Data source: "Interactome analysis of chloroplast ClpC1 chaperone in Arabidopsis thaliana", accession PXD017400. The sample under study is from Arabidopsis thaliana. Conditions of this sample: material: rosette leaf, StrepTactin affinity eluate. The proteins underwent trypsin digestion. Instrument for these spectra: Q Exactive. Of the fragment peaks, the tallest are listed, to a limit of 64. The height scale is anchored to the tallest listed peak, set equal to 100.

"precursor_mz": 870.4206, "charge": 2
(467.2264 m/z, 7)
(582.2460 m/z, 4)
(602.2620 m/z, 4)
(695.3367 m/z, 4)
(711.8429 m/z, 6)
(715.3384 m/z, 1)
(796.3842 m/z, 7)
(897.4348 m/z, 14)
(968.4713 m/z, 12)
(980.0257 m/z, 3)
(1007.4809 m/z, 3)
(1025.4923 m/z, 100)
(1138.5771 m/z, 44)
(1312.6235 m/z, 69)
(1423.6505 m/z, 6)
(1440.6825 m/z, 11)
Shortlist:
1. GELQC(pam)IGATTLDEYR | uncertain, 45%
2. GELQC(pam)IGATTIDEYR | uncertain, 45%
I/L variants: identical fragment masses.
Ion assignments under the best match: 467.2264 (y3), 695.3367 (y5), 796.3842 (y6), 897.4348 (y7), 968.4713 (y8), 1025.4923 (y9), 1138.5771 (y10), 1312.6235 (y11), 1440.6825 (y12), 602.2620 (b5), 1007.4809 (y9-H2O), 1423.6505 (y12-NH3), 711.8429 (y12-H2O^2)